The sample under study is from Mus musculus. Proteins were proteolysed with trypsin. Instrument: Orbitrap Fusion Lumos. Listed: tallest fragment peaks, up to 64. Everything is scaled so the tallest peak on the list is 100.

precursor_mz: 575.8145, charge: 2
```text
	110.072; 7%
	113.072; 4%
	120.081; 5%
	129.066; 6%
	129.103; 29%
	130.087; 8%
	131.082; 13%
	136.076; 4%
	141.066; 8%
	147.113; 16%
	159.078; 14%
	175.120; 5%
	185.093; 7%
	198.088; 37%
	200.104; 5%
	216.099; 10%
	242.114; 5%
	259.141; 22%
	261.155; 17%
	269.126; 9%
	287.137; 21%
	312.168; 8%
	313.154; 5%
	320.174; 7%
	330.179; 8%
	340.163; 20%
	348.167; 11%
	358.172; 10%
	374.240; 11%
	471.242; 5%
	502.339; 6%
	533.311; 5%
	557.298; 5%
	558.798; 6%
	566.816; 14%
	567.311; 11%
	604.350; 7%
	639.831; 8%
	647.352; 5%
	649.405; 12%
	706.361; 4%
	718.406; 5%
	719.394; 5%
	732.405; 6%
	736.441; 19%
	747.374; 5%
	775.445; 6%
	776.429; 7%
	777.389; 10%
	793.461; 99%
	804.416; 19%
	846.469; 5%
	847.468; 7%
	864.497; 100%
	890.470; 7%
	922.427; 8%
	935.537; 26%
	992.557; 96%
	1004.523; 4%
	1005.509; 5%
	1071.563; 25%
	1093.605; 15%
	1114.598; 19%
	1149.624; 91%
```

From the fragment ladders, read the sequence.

The precursor has m/z 575.8145 and charge 2+, which gives a neutral mass of 1149.614 Da.

y ions, from the C-terminus, starting at water plus a proton (19.018):
y1 147.113: +128.095 = K
y2 261.155: +114.042 = N
y3 374.240: +113.085 = L/I
y4 502.339: +128.099 = K
y5 649.405: +147.066 = F
y6 736.441: +87.036 = S
y7 793.461: +57.020 = G
y8 864.497: +71.036 = A
y9 935.537: +71.040 = A
y10 992.557: +57.020 = G
y11 1093.605: +101.048 = T
From the end of the y ladder to the whole peptide (MH+): 57.02 = G

b series, read from the N-terminus, beginning at a proton (1.007):
b2 159.078: +158.071 = tentatively A + S, or G + T, order unknown
b3 216.099: +57.021 = G
b4 287.137: +71.038 = A
b5 358.172: +71.035 = A
b 777.389: +419.217 = an unread stretch
b 890.470: +113.081 = L/I
b 1004.523: +114.053 = N
Mass difference, last b ion to MH+ minus H2O: 128.09 = K

Sequence matched: GTGAAGSFKLNK (theoretical mass 1149.614 Da). The steps do not tell L from I, so the letters chosen there are not shown by the ladders.

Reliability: secure
Annotated peaks:
147.113 → y1
261.155 → y2
374.240 → y3
502.339 → y4
649.405 → y5
736.441 → y6
793.461 → y7
864.497 → y8
935.537 → y9
992.557 → y10
1093.605 → y11
159.078 → b2
216.099 → b3
287.137 → b4
358.172 → b5
777.389 → b9
890.470 → b10
1004.523 → b11
129.103 → y1-H2O
130.087 → y1-NH3
775.445 → y7-H2O
776.429 → y7-NH3
847.468 → y8-NH3
141.066 → b2-H2O
198.088 → b3-H2O
269.126 → b4-H2O
340.163 → b5-H2O
131.082 → a2
259.141 → a4
330.179 → a5
566.816 → parent-H2O^2+
567.311 → parent-NH3^2+
129.066 → internal GA
200.104 → internal GAA
120.081 → immonium F